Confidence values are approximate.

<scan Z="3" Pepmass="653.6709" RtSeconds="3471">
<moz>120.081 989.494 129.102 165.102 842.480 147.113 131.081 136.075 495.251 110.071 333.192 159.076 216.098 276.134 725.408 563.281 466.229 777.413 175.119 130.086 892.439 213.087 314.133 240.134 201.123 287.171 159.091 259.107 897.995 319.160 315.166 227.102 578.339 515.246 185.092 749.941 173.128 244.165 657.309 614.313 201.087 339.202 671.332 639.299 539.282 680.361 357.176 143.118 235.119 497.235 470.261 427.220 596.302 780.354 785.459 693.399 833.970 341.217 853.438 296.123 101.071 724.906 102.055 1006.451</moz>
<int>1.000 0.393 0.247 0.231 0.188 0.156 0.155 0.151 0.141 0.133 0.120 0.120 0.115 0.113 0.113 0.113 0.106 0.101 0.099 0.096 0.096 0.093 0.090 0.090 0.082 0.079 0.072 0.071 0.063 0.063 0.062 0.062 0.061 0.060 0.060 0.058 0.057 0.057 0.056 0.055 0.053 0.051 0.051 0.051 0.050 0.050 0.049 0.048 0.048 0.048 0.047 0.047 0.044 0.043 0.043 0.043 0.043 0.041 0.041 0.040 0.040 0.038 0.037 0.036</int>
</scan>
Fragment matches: 102.055 [immonium E] | 129.102 [y(1)-H2O] | 130.086 [y(1)-NH3] | 131.081 [a(2)] | 147.113 [y(1)] | 159.076 [b(2)] | 159.091 [immonium W] | 216.098 [b(3)] | 287.171 [a(4)] | 296.123 [int. PDT-H2O] | 314.133 [int. PDT] | 315.166 [b(4)] | 333.192 [y(2)] | 357.176 [int. GVAE] | 427.220 [int. PDTI] | 495.251 [y(8)²⁺] | 497.235 [b(6)-H2O] | 515.246 [b(6)] | 563.281 [y(4)] | 596.302 [b(7)-H2O] | 614.313 [b(7)] | 657.309 [int. PDTITE] | 671.332 [b(8)] | 777.413 [y(6)] | 853.438 [b(10)-H2O] | 892.439 [y(7)] | 989.494 [y(8)]
ID: SAGVAEVGVTVPDTITEWK
Posterior probability: 99%
PTMs: none | Formula: C87H139N21O30 | Precursor mass error: -4.5 ppm | Explained intensity: 42% | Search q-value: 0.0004 | Source protein: Alpha-2-macroglobulin (A2M, P01023) | Residues: 748-766 | Neutral mass: 1957.991 Da | Residues whose order the peaks leave open: S1-A2, A5-E6, V9-V11, T14-I15, T16-E17

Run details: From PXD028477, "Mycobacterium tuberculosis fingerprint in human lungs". The study covers Homo sapiens and Mycobacterium tuberculosis H37Rv. Sample details: material: exhaled breath condensate; extract: total protein, trypsin digest. Cleaved with trypsin. Acquired on Q Exactive HF-X.